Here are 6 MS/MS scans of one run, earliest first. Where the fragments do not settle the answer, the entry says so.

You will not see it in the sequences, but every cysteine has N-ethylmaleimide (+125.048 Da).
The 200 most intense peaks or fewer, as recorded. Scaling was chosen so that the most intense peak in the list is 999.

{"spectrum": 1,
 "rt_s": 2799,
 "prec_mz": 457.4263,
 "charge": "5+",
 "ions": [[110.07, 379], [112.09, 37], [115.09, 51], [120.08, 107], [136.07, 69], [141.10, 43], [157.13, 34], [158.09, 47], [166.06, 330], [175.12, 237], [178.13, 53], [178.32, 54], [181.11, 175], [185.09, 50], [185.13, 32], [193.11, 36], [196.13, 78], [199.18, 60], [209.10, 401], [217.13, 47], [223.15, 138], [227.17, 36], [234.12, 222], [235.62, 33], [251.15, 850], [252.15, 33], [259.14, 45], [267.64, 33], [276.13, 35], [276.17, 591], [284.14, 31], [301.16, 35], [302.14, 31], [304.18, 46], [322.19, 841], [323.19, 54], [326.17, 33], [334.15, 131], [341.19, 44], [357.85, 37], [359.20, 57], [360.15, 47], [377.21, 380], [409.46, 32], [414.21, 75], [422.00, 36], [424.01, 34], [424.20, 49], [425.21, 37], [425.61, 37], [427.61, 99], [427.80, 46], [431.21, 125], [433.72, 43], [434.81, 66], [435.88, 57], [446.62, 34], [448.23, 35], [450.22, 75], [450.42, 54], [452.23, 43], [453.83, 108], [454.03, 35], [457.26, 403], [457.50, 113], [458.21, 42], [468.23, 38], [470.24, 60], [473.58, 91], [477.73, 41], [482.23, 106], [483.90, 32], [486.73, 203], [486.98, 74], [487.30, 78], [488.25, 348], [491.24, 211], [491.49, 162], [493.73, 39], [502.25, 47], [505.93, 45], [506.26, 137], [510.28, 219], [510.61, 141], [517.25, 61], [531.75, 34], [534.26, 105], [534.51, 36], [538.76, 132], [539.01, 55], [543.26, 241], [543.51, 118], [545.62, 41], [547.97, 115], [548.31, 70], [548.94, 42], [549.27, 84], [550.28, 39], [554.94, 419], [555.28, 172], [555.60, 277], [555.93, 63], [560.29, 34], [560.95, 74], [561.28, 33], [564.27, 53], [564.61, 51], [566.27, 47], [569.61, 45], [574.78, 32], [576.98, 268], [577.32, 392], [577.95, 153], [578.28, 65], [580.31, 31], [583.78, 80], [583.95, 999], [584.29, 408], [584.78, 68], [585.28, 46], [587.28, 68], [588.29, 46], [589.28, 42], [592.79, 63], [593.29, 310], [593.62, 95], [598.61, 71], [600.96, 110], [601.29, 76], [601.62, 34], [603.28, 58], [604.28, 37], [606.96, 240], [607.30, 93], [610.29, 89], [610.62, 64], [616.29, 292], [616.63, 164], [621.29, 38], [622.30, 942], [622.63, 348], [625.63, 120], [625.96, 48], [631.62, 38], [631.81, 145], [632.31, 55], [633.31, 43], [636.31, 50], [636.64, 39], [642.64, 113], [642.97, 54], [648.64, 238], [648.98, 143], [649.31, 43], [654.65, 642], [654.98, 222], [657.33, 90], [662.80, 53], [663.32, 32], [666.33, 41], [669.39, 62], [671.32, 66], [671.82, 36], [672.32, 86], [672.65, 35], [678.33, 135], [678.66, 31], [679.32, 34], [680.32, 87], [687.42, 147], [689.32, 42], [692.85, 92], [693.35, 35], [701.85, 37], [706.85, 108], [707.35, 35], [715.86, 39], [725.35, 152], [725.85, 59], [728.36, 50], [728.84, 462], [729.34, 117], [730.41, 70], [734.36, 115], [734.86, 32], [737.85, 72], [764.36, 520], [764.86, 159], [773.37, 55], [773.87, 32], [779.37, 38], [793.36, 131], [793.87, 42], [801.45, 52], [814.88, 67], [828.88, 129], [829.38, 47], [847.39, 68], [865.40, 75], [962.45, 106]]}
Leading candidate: unknown

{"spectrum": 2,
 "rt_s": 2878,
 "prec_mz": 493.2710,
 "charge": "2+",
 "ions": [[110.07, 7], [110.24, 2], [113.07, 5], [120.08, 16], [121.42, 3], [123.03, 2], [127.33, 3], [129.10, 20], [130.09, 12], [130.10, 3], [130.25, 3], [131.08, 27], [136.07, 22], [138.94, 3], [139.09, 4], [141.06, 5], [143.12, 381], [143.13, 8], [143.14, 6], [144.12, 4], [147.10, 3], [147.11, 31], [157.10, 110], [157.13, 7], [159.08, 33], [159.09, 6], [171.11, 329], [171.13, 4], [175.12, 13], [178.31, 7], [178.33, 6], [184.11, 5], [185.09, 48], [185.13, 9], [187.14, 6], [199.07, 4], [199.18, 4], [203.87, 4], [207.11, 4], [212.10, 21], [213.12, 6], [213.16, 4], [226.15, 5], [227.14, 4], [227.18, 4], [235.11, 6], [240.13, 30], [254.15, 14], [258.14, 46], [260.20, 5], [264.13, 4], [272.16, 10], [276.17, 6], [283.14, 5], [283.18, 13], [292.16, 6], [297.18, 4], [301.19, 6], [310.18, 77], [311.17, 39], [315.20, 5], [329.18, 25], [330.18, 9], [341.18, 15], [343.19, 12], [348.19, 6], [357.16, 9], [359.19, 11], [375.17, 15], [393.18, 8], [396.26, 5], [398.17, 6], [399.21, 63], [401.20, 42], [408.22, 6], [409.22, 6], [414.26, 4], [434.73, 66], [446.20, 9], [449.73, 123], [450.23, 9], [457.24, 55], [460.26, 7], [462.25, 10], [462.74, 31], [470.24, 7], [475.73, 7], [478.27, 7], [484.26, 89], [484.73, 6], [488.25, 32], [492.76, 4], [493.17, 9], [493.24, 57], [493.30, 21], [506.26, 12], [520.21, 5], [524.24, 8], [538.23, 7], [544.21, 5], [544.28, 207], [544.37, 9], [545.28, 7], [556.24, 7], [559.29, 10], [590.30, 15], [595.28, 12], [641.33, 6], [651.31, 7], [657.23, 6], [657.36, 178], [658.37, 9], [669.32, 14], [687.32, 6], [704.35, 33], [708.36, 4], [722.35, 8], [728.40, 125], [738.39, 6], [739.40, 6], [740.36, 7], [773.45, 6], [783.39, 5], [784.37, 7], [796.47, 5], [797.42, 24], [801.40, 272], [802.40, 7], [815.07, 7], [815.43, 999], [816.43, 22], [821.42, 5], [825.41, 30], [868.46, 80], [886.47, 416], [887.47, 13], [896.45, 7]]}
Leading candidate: VASAISFYK (secure)
Order not shown by the fragments: none
Annotation:
120.08  imm. F
129.10  y1-H2O
130.09  y1-NH3
131.08  int. AS-CO
136.07  imm. Y
141.06  int. AS-H2O
143.12  a2
144.12  a2 isotope
147.11  y1
157.13  int. AI-CO
159.08  int. AS
171.11  b2
185.13  int. AI
207.11  int. SF-CO
235.11  int. SF
240.13  b3-H2O
254.15  int. SAI-H2O
258.14  b3
272.16  int. SAI
292.16  y2-H2O
301.19  a4
310.18  y2
311.17  b4-H2O
329.18  b4
330.18  int. ISF-H2O
343.19  int. ASAI
348.19  int. ISF
359.19  int. SAIS
398.17  int. SFY
399.21  y7-H2O++
408.22  y7++
434.73  y8-H2O++
457.24  y3
484.26  parent-H2O++
544.28  y4
545.28  y4 isotope
657.36  y5
658.37  y5 isotope
728.40  y6
797.42  y7-H2O
815.43  y7
816.43  y7 isotope
821.42  b8-H2O
868.46  y8-H2O
886.47  y8
887.47  y8 isotope

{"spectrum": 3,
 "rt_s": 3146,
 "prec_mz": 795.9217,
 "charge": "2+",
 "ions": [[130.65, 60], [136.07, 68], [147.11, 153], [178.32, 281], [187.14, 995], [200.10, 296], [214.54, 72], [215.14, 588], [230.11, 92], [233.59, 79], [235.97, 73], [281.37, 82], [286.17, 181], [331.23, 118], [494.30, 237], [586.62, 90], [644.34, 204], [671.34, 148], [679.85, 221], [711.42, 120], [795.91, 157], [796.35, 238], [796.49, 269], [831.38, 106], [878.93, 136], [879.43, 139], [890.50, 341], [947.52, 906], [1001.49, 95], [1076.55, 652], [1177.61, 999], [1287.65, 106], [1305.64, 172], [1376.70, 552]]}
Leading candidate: TIAQTEGPEAVYAIK (secure)
Order not shown by the fragments: T1-I2, P8-V11, A13-I14
Annotation:
136.07  imm. Y
147.11  y1
187.14  a2
200.10  int. AQ
215.14  b2
230.11  int. QT
286.17  b3
331.23  y3
494.30  y4
679.85  y13-H2O++
890.50  y8
947.52  y9
1076.55  y10
1177.61  y11
1287.65  y12-H2O
1305.64  y12
1376.70  y13

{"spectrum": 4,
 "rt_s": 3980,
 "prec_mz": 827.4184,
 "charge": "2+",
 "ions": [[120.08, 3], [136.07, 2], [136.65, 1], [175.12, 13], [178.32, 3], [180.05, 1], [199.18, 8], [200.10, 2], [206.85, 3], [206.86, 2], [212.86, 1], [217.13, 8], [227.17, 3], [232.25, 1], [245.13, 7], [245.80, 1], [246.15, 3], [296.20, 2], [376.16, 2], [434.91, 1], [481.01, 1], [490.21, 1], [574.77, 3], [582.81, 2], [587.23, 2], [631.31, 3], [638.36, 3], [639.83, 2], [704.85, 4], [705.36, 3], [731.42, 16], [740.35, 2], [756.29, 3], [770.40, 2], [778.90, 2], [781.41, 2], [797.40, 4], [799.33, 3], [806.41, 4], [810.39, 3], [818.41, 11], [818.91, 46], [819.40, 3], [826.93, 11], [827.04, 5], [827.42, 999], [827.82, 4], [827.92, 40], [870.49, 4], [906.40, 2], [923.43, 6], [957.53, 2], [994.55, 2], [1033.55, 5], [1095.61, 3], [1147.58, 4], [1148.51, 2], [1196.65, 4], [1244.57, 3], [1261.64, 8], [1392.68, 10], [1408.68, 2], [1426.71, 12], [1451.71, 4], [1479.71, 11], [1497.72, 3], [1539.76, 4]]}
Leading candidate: PFMNNYRPQLFAR (secure)
Order not shown by the fragments: N5-R7, P8-Q9
Annotation:
120.08  imm. F
136.07  imm. Y
175.12  y1
217.13  a2
245.13  b2
246.15  y2
376.16  b3
490.21  b4
574.77  b9++
582.81  y9++
587.23  b5-NH3
631.31  b10++
639.83  y10++
704.85  b11++
705.36  y11++
731.42  y6
740.35  b12++
778.90  y12++
818.41  parent-H2O++
818.91  parent-NH3++
819.40  parent-NH3++ isotope
827.42  parent++
827.92  parent++ isotope
870.49  y7-NH3
906.40  b7-NH3
923.43  b7
1033.55  y8-NH3
1147.58  y9-NH3
1148.51  b9
1244.57  b10-NH3
1261.64  b10
1392.68  y11-NH3
1408.68  b11
1479.71  b12
1539.76  y12-NH3

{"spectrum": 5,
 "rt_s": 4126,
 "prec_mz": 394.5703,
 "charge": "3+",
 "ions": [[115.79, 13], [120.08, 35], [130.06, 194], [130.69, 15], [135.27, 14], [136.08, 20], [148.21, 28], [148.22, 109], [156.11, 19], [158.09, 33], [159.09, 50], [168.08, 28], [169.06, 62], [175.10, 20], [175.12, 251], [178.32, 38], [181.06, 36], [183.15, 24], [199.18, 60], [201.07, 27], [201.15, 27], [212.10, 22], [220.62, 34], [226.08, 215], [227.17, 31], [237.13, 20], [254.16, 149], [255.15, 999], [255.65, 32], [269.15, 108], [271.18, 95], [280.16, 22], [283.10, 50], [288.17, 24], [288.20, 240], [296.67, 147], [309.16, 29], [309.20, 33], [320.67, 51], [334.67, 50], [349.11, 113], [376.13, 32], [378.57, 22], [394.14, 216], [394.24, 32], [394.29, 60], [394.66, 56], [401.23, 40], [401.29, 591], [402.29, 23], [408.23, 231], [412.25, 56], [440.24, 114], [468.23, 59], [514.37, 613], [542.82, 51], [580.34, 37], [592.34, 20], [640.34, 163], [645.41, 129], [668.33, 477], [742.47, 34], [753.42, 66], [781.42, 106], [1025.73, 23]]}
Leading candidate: PRWPMIILR (secure)
Order not shown by the fragments: none
Annotation:
158.09  y1-NH3
159.09  imm. W
175.12  y1
199.18  int. II-CO
201.15  y3++
220.62  b3++
227.17  int. II
237.13  b2-NH3
254.16  b2
269.15  b4++
271.18  y2-NH3
288.20  y2
334.67  b5++
401.29  y3
402.29  y3 isotope
412.25  a3
440.24  b3
514.37  y4
542.82  y8++
640.34  a5
645.41  y5
668.33  b5
742.47  y6
753.42  a6
781.42  b6

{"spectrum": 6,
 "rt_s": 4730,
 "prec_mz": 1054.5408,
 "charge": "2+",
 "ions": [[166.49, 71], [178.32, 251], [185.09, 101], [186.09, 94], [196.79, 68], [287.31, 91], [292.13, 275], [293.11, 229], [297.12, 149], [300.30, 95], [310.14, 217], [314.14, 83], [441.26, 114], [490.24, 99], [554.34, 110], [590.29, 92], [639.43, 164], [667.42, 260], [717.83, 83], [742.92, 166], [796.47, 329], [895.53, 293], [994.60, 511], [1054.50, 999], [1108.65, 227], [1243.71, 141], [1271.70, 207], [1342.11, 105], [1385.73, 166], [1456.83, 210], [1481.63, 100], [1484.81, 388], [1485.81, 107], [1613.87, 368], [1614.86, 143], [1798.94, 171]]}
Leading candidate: RGNILIEVVNYNVEGQQY (secure)
Order not shown by the fragments: R1-I4, G15-Q16, Q17-Y18
Annotation:
186.09  int. GQ
292.13  y2-H2O
293.11  y2-NH3
310.14  y2
314.14  int. GQQ
441.26  b4
554.34  b5
639.43  a6
667.42  b6
742.92  b13++
796.47  b7
895.53  b8
994.60  b9
1108.65  b10
1243.71  a11
1271.70  b11
1385.73  b12
1456.83  a13
1484.81  b13
1485.81  b13 isotope
1613.87  b14
1798.94  b16

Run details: Species listed for the study: Yarrowia lipolytica and Rhodotorula toruloides. Experimental condition: strain: IFO0880; material: cells; method: label-free data-dependent acquisition, Orbitrap Fusion Lumos. Protease for the digest: trypsin. The technique used to fragment the peptides was HCD.